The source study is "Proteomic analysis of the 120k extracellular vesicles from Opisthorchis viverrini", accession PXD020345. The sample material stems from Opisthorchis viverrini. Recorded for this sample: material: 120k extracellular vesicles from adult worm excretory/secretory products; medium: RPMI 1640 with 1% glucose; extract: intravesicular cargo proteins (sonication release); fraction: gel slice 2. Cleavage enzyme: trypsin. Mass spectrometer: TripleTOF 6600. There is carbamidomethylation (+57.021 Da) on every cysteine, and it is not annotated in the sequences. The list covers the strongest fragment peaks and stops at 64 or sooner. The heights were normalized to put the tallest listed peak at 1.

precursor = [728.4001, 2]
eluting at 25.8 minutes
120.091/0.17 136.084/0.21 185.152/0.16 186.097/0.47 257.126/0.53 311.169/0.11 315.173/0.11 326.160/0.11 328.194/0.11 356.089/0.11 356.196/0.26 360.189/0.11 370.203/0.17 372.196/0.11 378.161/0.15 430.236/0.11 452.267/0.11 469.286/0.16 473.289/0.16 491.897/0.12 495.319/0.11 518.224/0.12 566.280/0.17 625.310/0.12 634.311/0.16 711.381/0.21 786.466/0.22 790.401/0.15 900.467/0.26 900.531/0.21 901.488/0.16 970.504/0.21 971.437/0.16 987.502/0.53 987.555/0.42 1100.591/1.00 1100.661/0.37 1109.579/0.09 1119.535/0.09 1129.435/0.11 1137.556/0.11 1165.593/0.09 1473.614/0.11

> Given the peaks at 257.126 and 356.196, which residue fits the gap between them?
The spacing comes out at 99.070. That corresponds to valine (V), residue mass 99.068.

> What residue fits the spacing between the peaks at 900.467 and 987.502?
The two peaks differ by 87.035; this matches serine (S), residue mass 87.032.

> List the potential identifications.
ANAVLSNAELLNAR 0.99

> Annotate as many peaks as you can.
360.189 (y3) | 473.289 (y4) | 786.466 (y7) | 900.467 (y8) | 987.502 (y9) | 1100.591 (y10) | 257.126 (b3) | 356.196 (b4) | 469.286 (b5) | 970.504 (y9-NH3) | 452.267 (b5-NH3) | 315.173 (LSN internal)

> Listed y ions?
y3, y4, y7, y8, y9 and y10.

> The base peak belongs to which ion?
m/z 1100.591 is identified as y10, representing the last 10 residues (LSNAELLNAR), charge 1+.